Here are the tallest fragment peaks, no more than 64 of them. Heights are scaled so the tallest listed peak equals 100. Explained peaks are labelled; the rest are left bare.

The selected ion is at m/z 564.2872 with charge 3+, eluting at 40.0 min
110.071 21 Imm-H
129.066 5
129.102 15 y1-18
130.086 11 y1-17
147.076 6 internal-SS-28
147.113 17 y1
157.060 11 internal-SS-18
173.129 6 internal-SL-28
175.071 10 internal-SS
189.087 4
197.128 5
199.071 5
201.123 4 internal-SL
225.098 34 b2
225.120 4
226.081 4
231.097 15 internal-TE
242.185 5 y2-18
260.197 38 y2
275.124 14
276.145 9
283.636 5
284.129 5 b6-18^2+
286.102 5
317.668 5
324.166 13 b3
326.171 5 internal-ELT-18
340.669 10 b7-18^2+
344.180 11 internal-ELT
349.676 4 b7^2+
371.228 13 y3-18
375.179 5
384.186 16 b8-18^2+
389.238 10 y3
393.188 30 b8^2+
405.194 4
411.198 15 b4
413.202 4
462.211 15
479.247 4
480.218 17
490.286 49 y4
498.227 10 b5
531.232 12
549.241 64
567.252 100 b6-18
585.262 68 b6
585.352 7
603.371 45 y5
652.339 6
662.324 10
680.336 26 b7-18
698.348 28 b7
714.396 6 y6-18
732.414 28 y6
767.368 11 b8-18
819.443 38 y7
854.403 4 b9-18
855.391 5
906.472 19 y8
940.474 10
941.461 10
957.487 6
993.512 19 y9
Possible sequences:
1. HSVSSSLSSSELTELK [0.99]
Modified residues: none
Elemental formula: C70H119N19O29
Precursor error: -1.4 ppm
Protein: FAS-associated death domain protein (FADD, Q13158)
Protein positions: 9-24
Species: Homo sapiens
Precursor neutral mass: 1689.840 Da
Order not shown by the fragments: H1-S2

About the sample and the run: Source organism: Homo sapiens. These are HCD spectra.